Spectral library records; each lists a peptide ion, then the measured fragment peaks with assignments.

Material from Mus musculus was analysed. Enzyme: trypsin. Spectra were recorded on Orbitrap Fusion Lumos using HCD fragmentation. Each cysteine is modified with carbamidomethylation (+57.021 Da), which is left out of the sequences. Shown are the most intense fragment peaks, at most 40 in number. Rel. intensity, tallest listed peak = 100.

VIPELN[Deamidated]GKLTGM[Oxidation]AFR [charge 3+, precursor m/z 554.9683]
147.113[17]
175.119[22] = y1
178.230[17]
185.165[94] = a2
199.108[43]
200.139[17]
213.160[20] = b2
227.102[92]
332.125[66]
340.189[25] = int IPE
438.745[49]
442.210[29]
455.216[22] = int PELN[Deamidated]
461.167[17]
462.921[23]
484.251[71] = y13^3
498.770[38] = y9^2
503.265[63]
505.785[41]
552.801[65]
580.820[24]
597.280[20] = y5
608.311[23]
612.825[58] = y11^2
617.321[100]
623.340[19]
634.327[21] = y6-CH4SO
640.334[18] = int PELN[Deamidated]GK
668.346[17] = y12-H2O^2
674.835[63]
677.841[18]
693.872[22] = y13-CH4SO^2
698.328[47] = y6
722.408[22]
725.872[65] = y13^2
747.409[20]
811.412[30] = y7
996.530[24] = y9
1047.555[25] = y10-CH4SO
1111.553[27] = y10
Probability correct: 0.99